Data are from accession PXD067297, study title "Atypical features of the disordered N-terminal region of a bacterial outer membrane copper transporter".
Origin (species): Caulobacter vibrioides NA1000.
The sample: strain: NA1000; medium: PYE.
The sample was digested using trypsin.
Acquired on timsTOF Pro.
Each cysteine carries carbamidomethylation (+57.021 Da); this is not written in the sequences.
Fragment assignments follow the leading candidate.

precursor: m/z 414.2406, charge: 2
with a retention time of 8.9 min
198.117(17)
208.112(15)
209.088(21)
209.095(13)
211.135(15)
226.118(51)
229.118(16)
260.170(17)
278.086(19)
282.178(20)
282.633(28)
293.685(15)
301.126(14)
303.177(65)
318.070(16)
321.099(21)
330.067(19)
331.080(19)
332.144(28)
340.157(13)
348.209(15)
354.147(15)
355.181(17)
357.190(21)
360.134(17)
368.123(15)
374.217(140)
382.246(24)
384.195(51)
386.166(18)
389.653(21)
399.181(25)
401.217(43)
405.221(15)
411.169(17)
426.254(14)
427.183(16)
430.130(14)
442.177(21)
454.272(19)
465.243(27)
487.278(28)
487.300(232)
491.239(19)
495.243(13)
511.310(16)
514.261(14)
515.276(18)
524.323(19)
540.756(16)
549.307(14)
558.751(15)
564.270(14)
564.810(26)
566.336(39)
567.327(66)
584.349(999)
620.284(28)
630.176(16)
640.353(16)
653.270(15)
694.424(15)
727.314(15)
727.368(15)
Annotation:
- 303.177: y3
- 374.217: y4
- 487.300: y5
- 584.349: y6
- 454.272: b4
- 357.190: y4-NH3
- 567.327: y6-NH3
- 348.209: y7-NH3^2
- 226.118: b2-H2O
Candidates, best first:
1. DKPLAGAR (99%)
PTMs: none
Formula: C35H62N12O11
Matched intensity: 60%
Bonds covered: 4 of 7
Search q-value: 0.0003
Protein's organism: Caulobacter vibrioides
Neutral mass: 826.467 Da